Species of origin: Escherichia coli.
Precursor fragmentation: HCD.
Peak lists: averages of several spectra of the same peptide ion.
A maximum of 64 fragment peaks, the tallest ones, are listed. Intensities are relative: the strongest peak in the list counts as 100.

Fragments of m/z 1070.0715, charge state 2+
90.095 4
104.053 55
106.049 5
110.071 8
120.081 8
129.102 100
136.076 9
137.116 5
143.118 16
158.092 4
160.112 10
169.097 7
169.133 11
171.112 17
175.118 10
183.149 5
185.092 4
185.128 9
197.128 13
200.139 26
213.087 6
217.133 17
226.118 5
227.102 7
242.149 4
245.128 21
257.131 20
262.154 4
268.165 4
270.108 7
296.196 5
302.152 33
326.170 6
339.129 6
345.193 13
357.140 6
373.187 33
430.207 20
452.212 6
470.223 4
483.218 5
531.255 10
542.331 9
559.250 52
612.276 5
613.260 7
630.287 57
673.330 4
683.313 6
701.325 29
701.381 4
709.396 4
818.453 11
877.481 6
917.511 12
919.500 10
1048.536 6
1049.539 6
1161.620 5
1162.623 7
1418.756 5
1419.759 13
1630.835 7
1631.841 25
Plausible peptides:
* GLMAK(+8)PDGSIIETPITANFR: 99%
Molecular formula: C88[13C]6H155N23[15N]2O29S
Calculated mass: 2138.1285 Da
Intensity explained: 30%
From protein: DNA-directed RNA polymerase subunit beta' (rpoC, P0A8T7)
Ions assigned: [(104.053, "Imm-M"), (373.187, "b4+"), (302.152, "b3+"), (171.112, "b2+"), (143.118, "a2+"), (345.193, "a4+"), (818.453, "y7+"), (919.500, "y8+"), (175.118, "y1+"), (120.081, "Imm-F"), (1630.835, "y15+"), (270.108, "int(PDG)"), (357.140, "int(PDGS)"), (1049.539, "y9+ 13C"), (1048.536, "y9+"), (1161.620, "y10+"), (1418.756, "b14+"), (470.223, "int(PDGSI)"), (158.092, "y1-NH3+")]